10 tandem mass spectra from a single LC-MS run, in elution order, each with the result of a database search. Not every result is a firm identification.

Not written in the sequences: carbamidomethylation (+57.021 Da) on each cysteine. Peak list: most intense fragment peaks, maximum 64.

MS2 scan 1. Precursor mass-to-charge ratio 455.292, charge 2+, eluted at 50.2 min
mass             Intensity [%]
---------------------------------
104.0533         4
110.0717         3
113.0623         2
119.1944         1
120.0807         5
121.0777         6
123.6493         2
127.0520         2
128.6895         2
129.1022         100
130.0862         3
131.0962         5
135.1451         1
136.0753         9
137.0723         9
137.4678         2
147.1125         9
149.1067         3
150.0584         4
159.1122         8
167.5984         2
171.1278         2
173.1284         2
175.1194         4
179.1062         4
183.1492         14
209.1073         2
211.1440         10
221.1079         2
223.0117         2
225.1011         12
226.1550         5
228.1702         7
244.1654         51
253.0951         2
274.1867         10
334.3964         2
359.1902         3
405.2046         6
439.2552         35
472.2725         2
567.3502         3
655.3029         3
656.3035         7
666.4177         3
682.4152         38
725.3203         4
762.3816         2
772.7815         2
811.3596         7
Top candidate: VKPIIDPK
Reliability: 99%
Could also be: none in contention
Share of listed intensity explained: 63% | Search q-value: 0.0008 | Protein: Enoyl reductase (ER) domain-containing protein (LOC112285054, A0A2K1KCY1) | Organism: Physcomitrium patens
Peak annotations:
129.10: y1-H2O
130.09: y1-NH3
147.11: y1
211.14: b2-NH3
226.16: y2-H2O
228.17: b2
244.17: y2
359.19: y3
439.26: PIID internal
472.27: y4
567.35: y5-H2O
666.42: b6
682.42: y6

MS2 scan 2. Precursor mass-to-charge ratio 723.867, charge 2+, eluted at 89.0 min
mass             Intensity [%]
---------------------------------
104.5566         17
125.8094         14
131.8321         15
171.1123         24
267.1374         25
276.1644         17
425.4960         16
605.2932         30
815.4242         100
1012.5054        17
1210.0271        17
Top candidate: VALSNM(ox)PIAEETR
Reliability: 90%
Could also be: none in contention
Share of listed intensity explained: 64% | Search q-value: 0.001 | Protein: Aminopeptidase (LOC112296078, A9TQY2) | Organism: Physcomitrium patens
Peak annotations:
171.11: b2
276.16: y2
605.29: y5
815.42: y7
1012.51: y9-CH4SO

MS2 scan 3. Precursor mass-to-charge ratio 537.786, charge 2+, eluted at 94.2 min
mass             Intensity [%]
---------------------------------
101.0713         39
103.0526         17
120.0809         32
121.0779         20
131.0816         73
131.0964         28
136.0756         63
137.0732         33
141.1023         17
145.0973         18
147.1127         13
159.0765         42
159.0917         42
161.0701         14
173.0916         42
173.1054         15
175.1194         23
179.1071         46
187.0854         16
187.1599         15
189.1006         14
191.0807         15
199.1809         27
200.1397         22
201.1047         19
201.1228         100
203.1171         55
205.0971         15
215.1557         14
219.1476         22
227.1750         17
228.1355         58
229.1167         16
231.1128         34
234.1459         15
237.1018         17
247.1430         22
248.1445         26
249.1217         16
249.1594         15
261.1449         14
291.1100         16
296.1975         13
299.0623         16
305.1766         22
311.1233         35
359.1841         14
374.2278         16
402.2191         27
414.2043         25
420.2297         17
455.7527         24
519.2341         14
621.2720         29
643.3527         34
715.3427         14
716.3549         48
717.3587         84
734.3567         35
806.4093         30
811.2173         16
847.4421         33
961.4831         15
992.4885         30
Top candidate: INILEEESK
Reliability: 99%
Could also be: none in contention
Share of listed intensity explained: 12% | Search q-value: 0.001 | Protein: Uncharacterized protein (LOC112292912, A0A2K1JD43) | Organism: Physcomitrium patens
Peak annotations:
147.11: y1
200.14: a2
228.14: b2
234.15: y2
621.27: y5
734.36: y6
847.44: y7
961.48: y8

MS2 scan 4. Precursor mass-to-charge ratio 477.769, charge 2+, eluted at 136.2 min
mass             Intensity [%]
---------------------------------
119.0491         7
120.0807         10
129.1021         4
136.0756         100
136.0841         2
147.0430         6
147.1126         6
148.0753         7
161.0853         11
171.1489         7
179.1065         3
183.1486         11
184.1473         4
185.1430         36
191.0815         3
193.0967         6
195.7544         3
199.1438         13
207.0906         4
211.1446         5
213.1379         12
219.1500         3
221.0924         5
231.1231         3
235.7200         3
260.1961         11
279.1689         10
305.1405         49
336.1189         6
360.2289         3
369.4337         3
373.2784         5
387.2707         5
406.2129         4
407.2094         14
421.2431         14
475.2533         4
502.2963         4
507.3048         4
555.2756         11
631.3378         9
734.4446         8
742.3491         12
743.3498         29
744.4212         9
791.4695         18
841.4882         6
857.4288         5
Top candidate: YGDVFLLK
Reliability: 99%
Could also be: none in contention
Share of listed intensity explained: 36% | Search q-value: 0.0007
Peak annotations:
120.08: imm F
129.10: y1-H2O
136.08: imm Y
147.11: y1
193.10: a2
221.09: b2
260.20: y2
336.12: b3
360.23: VFL internal
373.28: y3
475.25: DVFL internal
734.44: y6
791.47: y7

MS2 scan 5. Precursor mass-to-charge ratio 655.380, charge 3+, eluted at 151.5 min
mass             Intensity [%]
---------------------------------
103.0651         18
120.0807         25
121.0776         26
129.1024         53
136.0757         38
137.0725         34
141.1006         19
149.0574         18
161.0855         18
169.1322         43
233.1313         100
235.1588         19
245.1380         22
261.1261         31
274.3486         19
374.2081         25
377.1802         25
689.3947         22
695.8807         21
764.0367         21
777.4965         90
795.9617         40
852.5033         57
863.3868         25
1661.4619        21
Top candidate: M(ox)LITLDENLKPLPVPVR
Reliability: 60%
Could also be: none in contention
Peak annotations:
233.13: a2
261.13: b2
374.21: b3
777.50: y7
795.96: y14++
852.50: y15++

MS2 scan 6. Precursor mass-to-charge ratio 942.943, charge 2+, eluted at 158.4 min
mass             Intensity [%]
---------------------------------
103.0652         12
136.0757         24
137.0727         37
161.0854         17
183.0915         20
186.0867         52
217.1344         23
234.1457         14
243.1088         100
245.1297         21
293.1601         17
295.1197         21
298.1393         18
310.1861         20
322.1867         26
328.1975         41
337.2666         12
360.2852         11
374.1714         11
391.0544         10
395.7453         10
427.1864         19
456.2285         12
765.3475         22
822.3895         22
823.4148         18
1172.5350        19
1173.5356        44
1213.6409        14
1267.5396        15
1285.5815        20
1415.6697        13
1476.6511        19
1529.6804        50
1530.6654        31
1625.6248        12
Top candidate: GQGIPFEGNYSSWLDSK
Reliability: 90%
Could also be: none in contention
Share of listed intensity explained: 39% | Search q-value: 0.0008 | Protein: ABC transporter domain-containing protein (LOC112278821, A0A2K1L300) | Organism: Physcomitrium patens
Peak annotations:
136.08: imm Y
186.09: b2
234.15: y2
243.11: b3
374.17: PFE internal
765.35: y13++
822.39: y7
1267.54: y11-H2O
1285.58: y11
1529.68: y13

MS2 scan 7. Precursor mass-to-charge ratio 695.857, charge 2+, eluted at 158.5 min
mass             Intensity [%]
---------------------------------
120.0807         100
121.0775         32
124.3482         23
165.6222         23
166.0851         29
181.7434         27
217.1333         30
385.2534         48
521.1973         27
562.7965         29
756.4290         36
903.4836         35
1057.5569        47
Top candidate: FDAGPFEIEPIR
Reliability: 90%
Could also be: none in contention
Share of listed intensity explained: 55% | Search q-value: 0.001 | Protein: Myb-like domain-containing protein (LOC112273491, A0A2K1IUS1) | Organism: Physcomitrium patens
Peak annotations:
120.08: imm F
385.25: y3
756.43: y6
903.48: y7
1057.56: y9

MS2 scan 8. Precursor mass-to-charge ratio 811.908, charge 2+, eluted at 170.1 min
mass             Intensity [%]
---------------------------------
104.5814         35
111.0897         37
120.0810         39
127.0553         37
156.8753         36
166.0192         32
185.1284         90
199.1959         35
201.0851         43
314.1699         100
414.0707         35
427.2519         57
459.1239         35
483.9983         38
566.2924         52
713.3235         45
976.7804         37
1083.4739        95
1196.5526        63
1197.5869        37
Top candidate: IAELIDCLESFGAGK
Reliability: 90%
Could also be: none in contention
Share of listed intensity explained: 55% | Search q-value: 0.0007 | Protein: Aldehyde oxidase (LOC112282929, A0A2K1KK97) | Organism: Physcomitrium patens
Peak annotations:
120.08: imm F
185.13: b2
201.09: AE internal
314.17: b3
427.25: b4
566.29: y6
1083.47: y10
1196.55: y11

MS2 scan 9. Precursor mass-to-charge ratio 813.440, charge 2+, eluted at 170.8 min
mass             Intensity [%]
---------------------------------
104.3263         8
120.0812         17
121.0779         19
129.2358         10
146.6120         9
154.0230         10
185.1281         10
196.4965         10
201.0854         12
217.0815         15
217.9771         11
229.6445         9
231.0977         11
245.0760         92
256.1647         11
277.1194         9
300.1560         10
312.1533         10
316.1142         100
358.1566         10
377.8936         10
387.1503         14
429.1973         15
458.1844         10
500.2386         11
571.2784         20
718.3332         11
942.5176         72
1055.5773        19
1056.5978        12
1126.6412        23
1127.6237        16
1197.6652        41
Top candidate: DEAIAALPVDELIEK
Reliability: 90%
Could also be: none in contention
Share of listed intensity explained: 68% | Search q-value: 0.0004
Peak annotations:
185.13: AI internal
201.09: EA internal
217.08: a2
245.08: b2
256.16: AIA internal
312.15: PVD internal
316.11: b3
429.20: b4
500.24: b5
571.28: b6
942.52: y8
1055.58: y9
1126.64: y10
1197.67: y11

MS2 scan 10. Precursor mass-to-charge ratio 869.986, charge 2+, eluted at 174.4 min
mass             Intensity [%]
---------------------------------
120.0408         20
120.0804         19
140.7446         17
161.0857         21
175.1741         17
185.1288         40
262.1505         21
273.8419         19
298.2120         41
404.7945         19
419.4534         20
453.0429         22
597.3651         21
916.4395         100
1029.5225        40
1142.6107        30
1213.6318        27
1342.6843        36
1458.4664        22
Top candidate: LALVEAILPEEALDSR
Reliability: 99%
Could also be: none in contention
Share of listed intensity explained: 64% | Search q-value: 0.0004 | Protein: MOSC domain-containing protein (LOC112273654, A0A2K1IU42) | Organism: Physcomitrium patens
Peak annotations:
185.13: b2
262.15: y2
298.21: b3
597.37: b6
916.44: y8
1029.52: y9
1142.61: y10
1213.63: y11
1342.68: y12

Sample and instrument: Species sampled: Physcomitrium patens. The sample: material: protonema; treatment: low light; mixed genotypes: wild type background (plastid roGFP2 sensor line) and gr1 knockout. enzyme=trypsin. Acquired on Q Exactive with HCD.